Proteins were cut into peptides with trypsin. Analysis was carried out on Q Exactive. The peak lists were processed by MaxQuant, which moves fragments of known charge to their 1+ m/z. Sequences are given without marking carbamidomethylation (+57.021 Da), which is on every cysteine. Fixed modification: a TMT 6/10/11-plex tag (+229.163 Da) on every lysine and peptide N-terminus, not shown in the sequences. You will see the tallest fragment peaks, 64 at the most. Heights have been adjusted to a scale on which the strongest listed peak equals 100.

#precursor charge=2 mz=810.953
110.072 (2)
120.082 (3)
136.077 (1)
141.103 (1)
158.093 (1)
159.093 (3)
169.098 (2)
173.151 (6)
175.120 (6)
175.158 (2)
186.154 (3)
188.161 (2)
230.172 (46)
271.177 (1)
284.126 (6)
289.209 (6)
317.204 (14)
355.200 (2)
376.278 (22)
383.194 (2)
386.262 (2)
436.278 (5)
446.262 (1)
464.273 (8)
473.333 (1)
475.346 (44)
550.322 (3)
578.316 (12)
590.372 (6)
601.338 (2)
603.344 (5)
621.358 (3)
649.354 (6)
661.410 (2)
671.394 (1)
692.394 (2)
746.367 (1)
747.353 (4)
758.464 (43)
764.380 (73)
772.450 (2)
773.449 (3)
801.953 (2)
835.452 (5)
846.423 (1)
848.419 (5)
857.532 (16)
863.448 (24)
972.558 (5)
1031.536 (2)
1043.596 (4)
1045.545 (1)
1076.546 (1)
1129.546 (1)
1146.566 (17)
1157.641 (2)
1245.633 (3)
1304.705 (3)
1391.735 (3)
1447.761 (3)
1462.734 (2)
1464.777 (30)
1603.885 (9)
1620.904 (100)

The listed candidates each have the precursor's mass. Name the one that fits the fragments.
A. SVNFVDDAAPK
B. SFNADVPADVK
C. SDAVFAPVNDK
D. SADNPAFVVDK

Answer: B (SFNADVPADVK). Per candidate, the matched b and y ions number 5 for A, 19 for B, 4 for C and 6 for D.

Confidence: 99%
Fragment annotation: 1620.904 is precursor; 764.380 is b5; 230.172 is cleaved tag; 475.346 is y2; 758.464 is y5; 863.448 is b6; 376.278 is y1; 1146.566 is b9; 857.532 is y6; 317.204 is b1; 578.316 is b3; 464.273 is b2; 649.354 is b4; 590.372 is y3; 289.209 is a1; 284.126 is internal PAD; 972.558 is y7; 436.278 is a2; 835.452 is a6; 747.353 is b5-NH3; 1043.596 is y8; 120.082 is F immonium; 621.358 is a4; 550.322 is a3; 1245.633 is b10; 1304.705 is y10; 661.410 is y4; 1031.536 is b8; 1157.641 is y9; 383.194 is internal ADVP; 169.098 is internal PA; 801.953 is precursor-H2O++; 141.103 is internal PA-CO; 746.367 is b5-H2O; 446.262 is b2-H2O; 1129.546 is b9-NH3; 846.423 is b6-NH3